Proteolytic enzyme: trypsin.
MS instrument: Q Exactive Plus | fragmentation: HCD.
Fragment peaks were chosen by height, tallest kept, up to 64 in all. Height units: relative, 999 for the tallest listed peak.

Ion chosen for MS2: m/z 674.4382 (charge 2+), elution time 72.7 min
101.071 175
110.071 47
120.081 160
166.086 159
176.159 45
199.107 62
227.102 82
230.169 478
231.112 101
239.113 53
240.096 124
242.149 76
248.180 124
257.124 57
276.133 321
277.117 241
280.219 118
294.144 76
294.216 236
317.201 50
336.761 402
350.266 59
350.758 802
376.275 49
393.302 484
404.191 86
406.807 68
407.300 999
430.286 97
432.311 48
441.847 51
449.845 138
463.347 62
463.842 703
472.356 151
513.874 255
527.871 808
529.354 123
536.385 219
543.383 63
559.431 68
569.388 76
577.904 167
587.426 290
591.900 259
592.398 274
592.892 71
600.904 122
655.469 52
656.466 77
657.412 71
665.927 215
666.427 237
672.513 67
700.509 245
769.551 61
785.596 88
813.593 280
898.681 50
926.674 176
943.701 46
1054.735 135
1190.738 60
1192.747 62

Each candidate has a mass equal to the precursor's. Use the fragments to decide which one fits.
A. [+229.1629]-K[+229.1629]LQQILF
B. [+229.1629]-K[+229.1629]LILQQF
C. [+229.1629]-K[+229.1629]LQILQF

B, that is, [+229.1629]-K[+229.1629]LILQQF. b and y ions that find a matching peak: 4 for A, 10 for B and 7 for C.

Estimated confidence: 98%
Fragment matches:
- imm Q, 101.071
- imm F, 120.081
- y1, 166.086
- intact tag, 230.169
- y2-H2O, 276.133
- y2-NH3, 277.117
- y2, 294.144
- y3-H2O, 404.191
- b4(2+), 463.842
- b5(2+), 527.871
- a1, 559.431
- b1, 587.426
- b6(2+), 591.900
- b6(2+)+i, 592.398
- precursor-NH3(2+), 665.927
- precursor-NH3(2+)+i, 666.427
- a2, 672.513
- b2, 700.509
- a3, 785.596
- b3, 813.593
- a4, 898.681
- b4, 926.674
- b5, 1054.735